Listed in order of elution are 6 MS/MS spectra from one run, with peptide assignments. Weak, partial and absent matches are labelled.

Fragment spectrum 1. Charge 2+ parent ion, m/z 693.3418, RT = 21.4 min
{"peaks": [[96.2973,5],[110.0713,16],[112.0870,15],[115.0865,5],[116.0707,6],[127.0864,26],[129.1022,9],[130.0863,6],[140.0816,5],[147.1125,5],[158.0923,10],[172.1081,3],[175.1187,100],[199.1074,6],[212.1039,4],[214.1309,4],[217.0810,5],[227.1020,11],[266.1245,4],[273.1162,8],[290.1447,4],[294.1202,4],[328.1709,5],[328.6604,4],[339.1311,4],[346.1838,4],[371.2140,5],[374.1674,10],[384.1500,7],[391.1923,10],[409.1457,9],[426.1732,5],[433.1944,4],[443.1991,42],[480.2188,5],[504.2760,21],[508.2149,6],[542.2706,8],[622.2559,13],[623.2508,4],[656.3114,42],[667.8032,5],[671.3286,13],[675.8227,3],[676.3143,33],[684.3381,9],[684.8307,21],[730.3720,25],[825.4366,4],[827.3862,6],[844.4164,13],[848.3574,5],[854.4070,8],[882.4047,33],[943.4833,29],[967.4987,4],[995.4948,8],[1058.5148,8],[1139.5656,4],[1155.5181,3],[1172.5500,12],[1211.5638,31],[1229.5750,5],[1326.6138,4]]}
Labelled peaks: 175.1187 = y1 | 290.1447 = y2 | 391.1923 = y3 | 504.2760 = y4 | 730.3720 = y6 | 844.4164 = y7 | 943.4833 = y8 | 1058.5148 = y9 | 1172.5500 = y10 | 214.1309 = b1 | 328.1709 = b2 | 443.1991 = b3 | 542.2706 = b4 | 656.3114 = b5 | 328.6604 = b5²⁺ | 882.4047 = b7 | 995.4948 = b8 | 1211.5638 = b10 | 158.0923 = y1-NH3 | 273.1162 = y2-NH3 | 374.1674 = y3-NH3 | 827.3862 = y7-NH3 | 1155.5181 = y10-NH3 | 426.1732 = b3-NH3 | 433.1944 = b7-NH3²⁺ | 854.4070 = a7 | 967.4987 = a8 | 684.3381 = precursor-H2O²⁺ | 684.8307 = precursor-NH3²⁺ | 199.1074 = int. PE-CO | 212.1039 = int. NP | 217.0810 = int. TD | 227.1020 = int. PE | 112.0870 = imm(R-NH3)
Best candidate: [Carbamidomethyl]-RNDVNPEITDR
How sure: 90%

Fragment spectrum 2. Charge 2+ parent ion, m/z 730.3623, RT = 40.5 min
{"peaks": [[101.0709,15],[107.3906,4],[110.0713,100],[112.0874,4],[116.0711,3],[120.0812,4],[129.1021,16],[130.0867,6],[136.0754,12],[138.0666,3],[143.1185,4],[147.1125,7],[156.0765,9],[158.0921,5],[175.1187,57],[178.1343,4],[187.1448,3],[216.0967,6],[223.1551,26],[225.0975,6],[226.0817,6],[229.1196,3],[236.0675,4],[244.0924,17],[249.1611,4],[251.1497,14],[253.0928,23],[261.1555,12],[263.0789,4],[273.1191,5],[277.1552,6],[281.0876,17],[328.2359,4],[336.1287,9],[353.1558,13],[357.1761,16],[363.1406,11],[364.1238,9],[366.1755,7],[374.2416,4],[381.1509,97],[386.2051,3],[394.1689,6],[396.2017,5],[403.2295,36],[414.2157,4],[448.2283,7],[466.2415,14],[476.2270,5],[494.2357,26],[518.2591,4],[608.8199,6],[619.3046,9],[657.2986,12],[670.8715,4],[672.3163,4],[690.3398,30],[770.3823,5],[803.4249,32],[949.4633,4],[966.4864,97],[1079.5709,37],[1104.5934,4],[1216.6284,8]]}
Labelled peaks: 175.1187 = y1 | 403.2295 = y3 | 518.2591 = y4 | 619.3046 = y5 | 690.3398 = y6 | 803.4249 = y7 | 966.4864 = y8 | 1079.5709 = y9 | 1216.6284 = y10 | 608.8199 = y10²⁺ | 244.0924 = b2 | 381.1509 = b3 | 494.2357 = b4 | 657.2986 = b5 | 770.3823 = b6 | 158.0921 = y1-NH3 | 273.1191 = y2-NH3 | 386.2051 = y3-NH3 | 949.4633 = y8-NH3 | 226.0817 = b2-H2O | 363.1406 = b3-H2O | 476.2270 = b4-H2O | 101.0709 = a1 | 216.0967 = a2 | 353.1558 = a3 | 466.2415 = a4 | 223.1551 = int. HI-CO | 225.0975 = int. DH-CO | 229.1196 = int. DL | 249.1611 = int. IY-CO | 251.1497 = int. HI | 253.0928 = int. DH | 277.1552 = int. IY | 366.1755 = int. DHI | 414.2157 = int. HIY | 110.0713 = imm(H) | 112.0874 = imm(R-NH3) | 136.0754 = imm(Y)
Best candidate: [Carbamidomethyl]-ADHIYLATDLDR
How sure: 70%

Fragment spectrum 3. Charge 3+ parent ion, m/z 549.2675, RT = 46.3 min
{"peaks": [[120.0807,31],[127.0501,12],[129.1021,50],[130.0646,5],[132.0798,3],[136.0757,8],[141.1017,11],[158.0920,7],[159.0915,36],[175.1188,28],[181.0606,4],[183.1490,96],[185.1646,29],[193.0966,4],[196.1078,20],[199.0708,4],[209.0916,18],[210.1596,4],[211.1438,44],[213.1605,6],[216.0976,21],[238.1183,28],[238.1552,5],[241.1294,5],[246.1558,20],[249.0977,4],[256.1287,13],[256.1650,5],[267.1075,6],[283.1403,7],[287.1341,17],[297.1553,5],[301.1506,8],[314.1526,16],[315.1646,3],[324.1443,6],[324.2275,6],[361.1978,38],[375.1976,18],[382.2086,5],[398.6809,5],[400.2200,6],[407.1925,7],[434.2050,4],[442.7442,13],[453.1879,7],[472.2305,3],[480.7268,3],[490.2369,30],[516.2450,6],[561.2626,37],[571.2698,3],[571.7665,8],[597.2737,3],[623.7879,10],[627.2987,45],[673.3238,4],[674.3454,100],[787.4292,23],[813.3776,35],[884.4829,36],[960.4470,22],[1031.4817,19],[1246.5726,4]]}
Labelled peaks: 175.1188 = y1 | 361.1978 = y2 | 490.2369 = y3 | 627.2987 = y4 | 314.1526 = y4²⁺ | 813.3776 = y5 | 407.1925 = y5²⁺ | 960.4470 = y6 | 480.7268 = y6²⁺ | 1031.4817 = y7 | 516.2450 = y7²⁺ | 1246.5726 = y9 | 623.7879 = y9²⁺ | 673.3238 = y10²⁺ | 301.1506 = b2 | 400.2200 = b3 | 158.0920 = y1-NH3 | 472.2305 = y3-H2O | 398.6809 = y5-NH3²⁺ | 571.2698 = y8-H2O²⁺ | 571.7665 = y8-NH3²⁺ | 283.1403 = b2-H2O | 382.2086 = b3-H2O | 287.1341 = int. SQA | 297.1553 = int. VSQ-H2O | 315.1646 = int. VSQ | 434.2050 = int. SQAF | 453.1879 = int. WHE | 120.0807 = imm(F) | 159.0915 = imm(W)
Best candidate: [Carbamidomethyl]-DKVSQAFWHEWR
How sure: 45%
Other candidates: DK[Carbamidomethyl]VSQAFWHEWR (prob. 20%); D[Carbamidomethyl]KVSQAFWHEWR (prob. 10%)

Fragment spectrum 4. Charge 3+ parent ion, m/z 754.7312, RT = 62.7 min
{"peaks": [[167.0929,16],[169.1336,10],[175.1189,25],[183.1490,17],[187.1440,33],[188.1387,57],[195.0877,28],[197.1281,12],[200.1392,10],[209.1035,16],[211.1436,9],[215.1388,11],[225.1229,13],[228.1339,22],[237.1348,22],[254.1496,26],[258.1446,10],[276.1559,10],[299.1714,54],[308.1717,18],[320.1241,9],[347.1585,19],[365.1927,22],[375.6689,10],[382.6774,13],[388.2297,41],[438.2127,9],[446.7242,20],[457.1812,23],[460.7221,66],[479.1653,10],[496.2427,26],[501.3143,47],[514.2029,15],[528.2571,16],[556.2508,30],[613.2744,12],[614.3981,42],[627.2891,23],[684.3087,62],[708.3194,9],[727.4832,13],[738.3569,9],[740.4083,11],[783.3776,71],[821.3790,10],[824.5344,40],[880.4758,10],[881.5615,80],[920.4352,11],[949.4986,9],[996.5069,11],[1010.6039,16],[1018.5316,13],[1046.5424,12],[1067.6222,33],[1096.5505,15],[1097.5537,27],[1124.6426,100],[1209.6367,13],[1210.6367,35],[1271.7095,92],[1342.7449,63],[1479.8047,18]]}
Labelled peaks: 175.1189 = y1 | 388.2297 = y4 | 501.3143 = y5 | 614.3981 = y6 | 727.4832 = y7 | 824.5344 = y8 | 881.5615 = y9 | 1010.6039 = y10 | 1067.6222 = y11 | 1124.6426 = y12 | 1271.7095 = y13 | 1342.7449 = y14 | 1479.8047 = y15 | 740.4083 = y15²⁺ | 949.4986 = y19²⁺ | 1046.5424 = y21²⁺ | 228.1339 = b2 | 365.1927 = b3 | 684.3087 = b6 | 783.3776 = b7 | 920.4352 = b8 | 460.7221 = b8²⁺ | 496.2427 = b9²⁺ | 200.1392 = a2 | 167.0929 = int. GH-CO | 183.1490 = int. PI-CO | 195.0877 = int. GH | 209.1035 = int. HA | 211.1436 = int. PI | 237.1348 = int. VH | 308.1717 = int. VHA | 320.1241 = int. GFD | 457.1812 = int. HGFD
Best candidate: [Carbamidomethyl]-IGHGFDVHAFGGEGPIIIGGVR
How sure: 65%

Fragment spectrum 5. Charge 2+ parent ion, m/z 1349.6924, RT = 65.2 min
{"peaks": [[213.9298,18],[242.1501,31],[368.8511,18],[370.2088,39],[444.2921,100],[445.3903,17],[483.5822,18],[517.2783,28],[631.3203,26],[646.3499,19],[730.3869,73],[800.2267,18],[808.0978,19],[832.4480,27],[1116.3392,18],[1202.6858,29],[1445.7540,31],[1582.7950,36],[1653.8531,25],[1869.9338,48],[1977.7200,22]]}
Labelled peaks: 444.2921 = y4 | 646.3499 = y6 | 832.4480 = y8 | 1202.6858 = y12 | 1445.7540 = y14 | 1582.7950 = y15 | 1653.8531 = y16 | 1869.9338 = y18 | 242.1501 = b2 | 370.2088 = b3 | 517.2783 = b4 | 631.3203 = b5 | 730.3869 = b6
Best candidate: [Carbamidomethyl]-IAQFNVVSEAHNEGTIVSVSDGVIR
How sure: 75%

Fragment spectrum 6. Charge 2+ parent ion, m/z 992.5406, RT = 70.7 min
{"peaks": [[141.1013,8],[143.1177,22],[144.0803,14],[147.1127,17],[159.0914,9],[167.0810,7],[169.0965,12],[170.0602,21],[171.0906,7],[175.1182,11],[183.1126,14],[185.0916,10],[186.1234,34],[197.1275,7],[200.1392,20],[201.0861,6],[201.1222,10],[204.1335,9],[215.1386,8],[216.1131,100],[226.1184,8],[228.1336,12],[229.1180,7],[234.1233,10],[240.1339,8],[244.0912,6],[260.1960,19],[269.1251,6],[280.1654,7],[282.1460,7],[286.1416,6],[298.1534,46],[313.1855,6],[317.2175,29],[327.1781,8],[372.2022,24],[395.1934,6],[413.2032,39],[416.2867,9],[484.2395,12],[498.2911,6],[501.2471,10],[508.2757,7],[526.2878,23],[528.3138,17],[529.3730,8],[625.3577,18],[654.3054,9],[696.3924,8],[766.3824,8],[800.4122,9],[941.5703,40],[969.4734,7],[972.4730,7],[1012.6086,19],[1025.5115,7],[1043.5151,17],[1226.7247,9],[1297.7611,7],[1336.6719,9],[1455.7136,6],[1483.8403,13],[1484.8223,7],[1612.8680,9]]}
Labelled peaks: 260.1960 = y2 | 317.2175 = y3 | 416.2867 = y4 | 529.3730 = y5 | 941.5703 = y9 | 1012.6086 = y10 | 1226.7247 = y12 | 1297.7611 = y13 | 1483.8403 = y15 | 1612.8680 = y16 | 372.2022 = b2 | 501.2471 = b3 | 972.4730 = b8 | 1043.5151 = b9 | 1455.7136 = b13 | 498.2911 = y10-NH3²⁺ | 1025.5115 = b9-H2O | 216.1131 = a1 | 413.2032 = int. PSLD | 526.2878 = int. PSLDL | 625.3577 = int. PSLDLV | 159.0914 = imm(W)
Best candidate: [Carbamidomethyl]-WKEGEATLAPSLDLVGKI
How sure: 65%
Other candidates: WK[Carbamidomethyl]EGEATLAPSLDLVGKI (prob. 10%)

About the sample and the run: The material is from Escherichia coli. For digestion, trypsin was used. Instrument and fragmentation method: Q Exactive, HCD.